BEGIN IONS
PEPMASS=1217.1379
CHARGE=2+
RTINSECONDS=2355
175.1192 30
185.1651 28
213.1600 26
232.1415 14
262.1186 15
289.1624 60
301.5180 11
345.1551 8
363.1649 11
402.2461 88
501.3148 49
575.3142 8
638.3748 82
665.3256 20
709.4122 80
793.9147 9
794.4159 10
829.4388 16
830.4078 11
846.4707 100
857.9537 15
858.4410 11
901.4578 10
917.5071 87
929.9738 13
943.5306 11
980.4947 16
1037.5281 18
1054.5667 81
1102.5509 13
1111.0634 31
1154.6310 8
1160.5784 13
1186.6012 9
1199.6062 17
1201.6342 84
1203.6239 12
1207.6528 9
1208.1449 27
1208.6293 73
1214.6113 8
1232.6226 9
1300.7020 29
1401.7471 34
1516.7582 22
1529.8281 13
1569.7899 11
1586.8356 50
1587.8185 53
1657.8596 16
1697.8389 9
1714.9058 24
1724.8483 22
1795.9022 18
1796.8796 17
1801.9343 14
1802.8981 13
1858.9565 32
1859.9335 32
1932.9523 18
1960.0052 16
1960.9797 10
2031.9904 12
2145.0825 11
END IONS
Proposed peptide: IVFNTGSGAGQTVFHAHAHVLGGR
Confidence in the match: high, 99%
Not ruled out: none found
Modified residues: none
Theoretical neutral mass: 2432.2462 Da
Precursor error: +6.2 ppm
Intensity explained: 90%
Cleavages seen: 23 of 23
Measured neutral mass: 2432.261 Da
Order not shown by the fragments: none
Fragment assignments: 175.1192: y1, 185.1651: a2, 213.1600: b2, 232.1415: y2, 262.1186: internal-FN, 289.1624: y3, 345.1551: internal-FNT-H2O, 363.1649: internal-FNT, 402.2461: y4, 501.3148: y5, 575.3142: b5, 638.3748: y6, 709.4122: y7, 793.9147: y15++, 794.4159: y15++ M+1, 829.4388: y16++, 830.4078: b9-NH3, 846.4707: y8, 857.9537: y17++, 901.4578: y18++, 917.5071: y9, 929.9738: y19++, 980.4947: y20++, 1037.5281: y21++, 1054.5667: y10, 1102.5509: y22-NH3++, 1111.0634: y22++, 1160.5784: y23++, 1201.6342: y11, 1208.1449: precursor-H2O++, 1208.6293: precursor-NH3++, 1214.6113: b13-H2O, 1232.6226: b13, 1300.7020: y12, 1401.7471: y13, 1516.7582: b15, 1529.8281: y14, 1569.7899: b16-H2O, 1586.8356: y15, 1587.8185: b16, 1657.8596: y16, 1697.8389: y17-NH3, 1714.9058: y17, 1724.8483: b17, 1795.9022: b18, 1801.9343: y18, 1858.9565: y19, 1932.9523: b19, 1960.0052: y20, 2031.9904: b20, 2145.0825: b21

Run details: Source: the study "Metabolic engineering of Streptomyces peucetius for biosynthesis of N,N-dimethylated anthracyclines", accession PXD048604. Sampled organism(s): Streptomyces peucetius subsp. caesius. Proteins were cut into peptides with trypsin. Mass spectrometer: Q Exactive HF. Fragmentation method: HCD.